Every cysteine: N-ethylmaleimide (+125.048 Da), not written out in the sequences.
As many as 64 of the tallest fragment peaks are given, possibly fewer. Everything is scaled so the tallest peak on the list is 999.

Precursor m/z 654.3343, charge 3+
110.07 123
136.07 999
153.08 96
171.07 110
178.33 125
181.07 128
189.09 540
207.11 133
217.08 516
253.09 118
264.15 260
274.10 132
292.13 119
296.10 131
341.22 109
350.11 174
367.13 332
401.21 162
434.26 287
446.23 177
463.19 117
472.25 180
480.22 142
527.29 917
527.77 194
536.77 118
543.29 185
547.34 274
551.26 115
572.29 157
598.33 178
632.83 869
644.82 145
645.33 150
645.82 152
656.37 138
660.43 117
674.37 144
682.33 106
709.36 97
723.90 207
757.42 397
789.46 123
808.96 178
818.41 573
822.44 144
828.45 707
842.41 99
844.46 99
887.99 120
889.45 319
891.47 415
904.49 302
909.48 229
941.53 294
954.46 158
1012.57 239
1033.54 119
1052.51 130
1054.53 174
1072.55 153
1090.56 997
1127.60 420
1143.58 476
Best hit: ASVHSLNLSYAYGAPASPR
P(correct): 90%
Runners-up: nothing close
Molecular formula: C87H133N25O27 | Error: +0.4 ppm | Share of listed intensity explained: 39% | Cleavages seen: 7 of 18 | Neutral mass: 1959.981 Da | Order taken from the database: A1-N7, Y12-G13, P15-R19
What each peak is: y5 (527.29) | y5 2+ (264.15) | y6 +A (598.33) | y8 +YG (818.41) | y9 +A (889.45) | y10 +Y (1052.51) | b7 (709.36) | b8 +L (822.44) | b9 +S (909.48) | b10 +Y (1072.55) | b10 2+ (536.77) | b11 +A (1143.58) | b11 2+ (572.29) | b13 2+ +YG (682.33) | y4-NH3 2+ (207.11) | b9-H2O (891.47) | b9-H2O 2+ (446.23) | b10-H2O (1054.53) | b10-H2O 2+ (527.77) | b12-H2O 2+ (644.82) | int(AYG) (292.13) | int(LNL) (341.22) | Imm-H (110.07) | Imm-Y (136.07)

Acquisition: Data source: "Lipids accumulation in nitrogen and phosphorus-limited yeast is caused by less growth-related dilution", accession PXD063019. Species listed for the study: Yarrowia lipolytica and Rhodotorula toruloides. Sample details: strain: IFO0880; material: cells; method: label-free data-dependent acquisition, Orbitrap Fusion Lumos. Enzyme: trypsin. The peptide ions were fragmented by HCD.